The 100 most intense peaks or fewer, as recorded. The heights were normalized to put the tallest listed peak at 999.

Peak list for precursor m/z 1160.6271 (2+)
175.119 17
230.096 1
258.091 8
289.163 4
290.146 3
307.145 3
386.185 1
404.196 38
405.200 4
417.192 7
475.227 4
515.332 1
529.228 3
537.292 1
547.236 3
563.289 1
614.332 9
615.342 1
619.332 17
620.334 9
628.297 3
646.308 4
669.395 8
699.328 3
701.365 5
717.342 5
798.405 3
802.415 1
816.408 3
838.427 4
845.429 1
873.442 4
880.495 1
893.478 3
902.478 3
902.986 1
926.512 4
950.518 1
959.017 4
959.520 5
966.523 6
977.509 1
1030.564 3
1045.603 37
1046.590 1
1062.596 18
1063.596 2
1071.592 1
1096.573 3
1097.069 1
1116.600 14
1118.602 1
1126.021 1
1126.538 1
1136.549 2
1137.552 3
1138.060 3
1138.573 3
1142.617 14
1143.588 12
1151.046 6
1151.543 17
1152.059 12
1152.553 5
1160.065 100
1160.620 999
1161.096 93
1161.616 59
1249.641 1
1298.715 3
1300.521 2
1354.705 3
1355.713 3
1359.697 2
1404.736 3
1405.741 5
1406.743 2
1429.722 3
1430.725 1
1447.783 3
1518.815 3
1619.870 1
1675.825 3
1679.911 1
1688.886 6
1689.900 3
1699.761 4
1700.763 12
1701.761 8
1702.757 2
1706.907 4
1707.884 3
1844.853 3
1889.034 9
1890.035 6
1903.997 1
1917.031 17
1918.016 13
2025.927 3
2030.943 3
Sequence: MERPGPGIKPGEVVATSPLPC[+57.0215]K 90%
Formula: C101H170N28O30S2 | Monoisotopic mass: 2319.2079 Da | Precursor error: +13.7 ppm | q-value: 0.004 | Taxon: Mus musculus
Fragment matches:
| m/z | ion |
|---|---|
| 1160.620 | parent++ |
| 404.196 | y3 |
| 1917.031 | b19 |
| 1889.034 | a19 |
| 614.332 | y5 |
| 417.192 | b3 |
| 966.523 | b9 |
| 1890.035 | a19 iso1 |
| 1688.886 | b17-H2O |
| 959.520 | b19++ iso1 |
| 701.365 | y6 |
| 959.017 | b19++ |
| 405.200 | y3 iso1 |
| 838.427 | b8 |
| 1706.907 | b17 |
| 873.442 | y8 |
| 1518.815 | b15 |
| 902.478 | b18++ |
| 1447.783 | b14 |
| 1030.564 | y20++ |
| 1689.900 | b17-H2O iso1 |
| 1354.705 | y13 |
| 307.145 | y2 |
| 893.478 | b18-H2O++ |
| 1355.713 | y13 iso1 |
| 1619.870 | b16 |
| 386.185 | y3-H2O |
| 950.518 | b19-NH3++ |
| 1071.592 | y10 |
| 1249.641 | b12 |
| 802.415 | y7 |
| 902.986 | b18++ iso1 |
| 845.429 | b17-NH3++ |

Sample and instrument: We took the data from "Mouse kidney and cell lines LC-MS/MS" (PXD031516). Organism of origin: Mus musculus. The study characterises ZNG1 (a COG0523 GTPase) as a zinc metallochaperone that activates the zinc metalloprotease METAP1 and regulates cellular zinc homeostasis. Mouse tissues from wild-type and Zng1 knockout mice, some fed a low-zinc diet, were analysed by shotgun and targeted or data-independent proteomics. Only a single wild-type run is deposited here. Digest: trypsin. For these spectra the fragmentation method was HCD.